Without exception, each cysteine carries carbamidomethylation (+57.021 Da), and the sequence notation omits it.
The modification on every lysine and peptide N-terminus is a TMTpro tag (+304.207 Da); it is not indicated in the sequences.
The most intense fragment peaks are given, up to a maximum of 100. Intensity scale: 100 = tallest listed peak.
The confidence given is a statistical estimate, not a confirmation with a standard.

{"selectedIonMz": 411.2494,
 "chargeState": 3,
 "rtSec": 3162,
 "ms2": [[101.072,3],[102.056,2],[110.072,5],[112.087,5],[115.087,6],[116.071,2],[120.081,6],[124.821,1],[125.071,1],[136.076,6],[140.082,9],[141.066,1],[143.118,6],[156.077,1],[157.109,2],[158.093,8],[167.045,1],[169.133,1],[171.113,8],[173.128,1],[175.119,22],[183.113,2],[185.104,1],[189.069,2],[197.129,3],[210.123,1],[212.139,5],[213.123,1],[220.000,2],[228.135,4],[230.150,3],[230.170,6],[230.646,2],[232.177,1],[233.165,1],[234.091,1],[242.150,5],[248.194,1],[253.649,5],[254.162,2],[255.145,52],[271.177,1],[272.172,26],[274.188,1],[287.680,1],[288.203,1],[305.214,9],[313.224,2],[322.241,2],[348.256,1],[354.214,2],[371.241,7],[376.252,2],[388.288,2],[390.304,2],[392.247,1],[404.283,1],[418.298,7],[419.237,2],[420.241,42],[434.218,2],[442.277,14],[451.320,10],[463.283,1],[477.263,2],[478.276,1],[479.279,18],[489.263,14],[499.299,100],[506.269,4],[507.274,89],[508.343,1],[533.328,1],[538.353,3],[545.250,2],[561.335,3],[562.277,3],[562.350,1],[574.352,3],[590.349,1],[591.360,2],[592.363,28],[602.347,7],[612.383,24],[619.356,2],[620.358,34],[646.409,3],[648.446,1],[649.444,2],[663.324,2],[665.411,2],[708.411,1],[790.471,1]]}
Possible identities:
  DSIIGAVPR (confidence 99%)
Chemical formula: C48[13C]7H95N13[15N]2O16 | Intensity explained: 76% | Bonds covered: 8 of 8 | Order not fixed by the main ion series: none
What each peak is: 175.12 = y1, 272.17 = y2, 371.24 = y3, 442.28 = y4, 499.30 = y5, 612.38 = y6, 420.24 = b1, 507.27 = b2, 620.36 = b3, 790.47 = b5, 157.11 = y1-H2O, 158.09 = y1-NH3, 254.16 = y2-H2O, 255.15 = y2-NH3, 354.21 = y3-NH3, 489.26 = b2-H2O, 602.35 = b3-H2O, 392.25 = a1, 479.28 = a2, 592.36 = a3, 143.12 = int IG-CO, 169.13 = int VP-CO, 171.11 = int IG, 197.13 = int VP, 228.14 = int GAV, 242.15 = int IGA, 112.09 = imm(R-NH3), 305.21 = intact tag

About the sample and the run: Taxonomy: Arabidopsis thaliana. Sample conditions: material: seedlings; medium: MS solid medium. Digestion protease: trypsin. How were the spectra acquired? On Q Exactive HF, using HCD.